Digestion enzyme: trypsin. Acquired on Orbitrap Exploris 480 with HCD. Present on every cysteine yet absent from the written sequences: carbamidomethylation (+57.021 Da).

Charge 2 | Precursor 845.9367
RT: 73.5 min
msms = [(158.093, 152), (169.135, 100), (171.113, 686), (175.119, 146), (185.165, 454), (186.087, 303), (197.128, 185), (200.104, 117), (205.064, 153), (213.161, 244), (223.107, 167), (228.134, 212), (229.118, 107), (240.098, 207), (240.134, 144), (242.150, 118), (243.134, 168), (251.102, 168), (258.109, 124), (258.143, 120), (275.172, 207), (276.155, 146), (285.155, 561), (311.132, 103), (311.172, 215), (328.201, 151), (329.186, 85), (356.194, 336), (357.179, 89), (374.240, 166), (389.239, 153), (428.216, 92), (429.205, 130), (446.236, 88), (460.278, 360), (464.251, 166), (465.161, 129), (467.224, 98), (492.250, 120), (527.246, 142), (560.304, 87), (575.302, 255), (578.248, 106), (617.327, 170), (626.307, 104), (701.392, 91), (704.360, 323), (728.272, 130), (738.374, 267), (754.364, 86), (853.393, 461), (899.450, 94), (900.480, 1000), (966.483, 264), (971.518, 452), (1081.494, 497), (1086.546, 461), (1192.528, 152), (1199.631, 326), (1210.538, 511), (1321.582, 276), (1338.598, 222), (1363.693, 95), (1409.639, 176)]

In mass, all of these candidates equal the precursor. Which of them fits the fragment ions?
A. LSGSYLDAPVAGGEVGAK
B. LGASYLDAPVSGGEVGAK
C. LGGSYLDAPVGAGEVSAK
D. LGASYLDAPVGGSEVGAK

LGASYLDAPVSGGEVGAK, listed as B. Compare the matched b and y ions: 5 for A, 13 for B, 2 for C and 11 for D.

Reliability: high
Assigned peaks: 171.11 = b2 | 228.13 = VGA internal | 242.15 = b3 | 258.14 = y3-17 | 275.17 = y3 | 311.17 = b4-18 | 329.19 = b4 | 357.18 = EVGA internal | 374.24 = y4 | 464.25 = a5 | 492.25 = b5 | 527.25 = PVSGGE internal | 560.30 = y6 | 617.33 = y7 | 704.36 = y8 | 900.48 = y10 | 971.52 = y11 | 1086.55 = y12 | 1199.63 = y13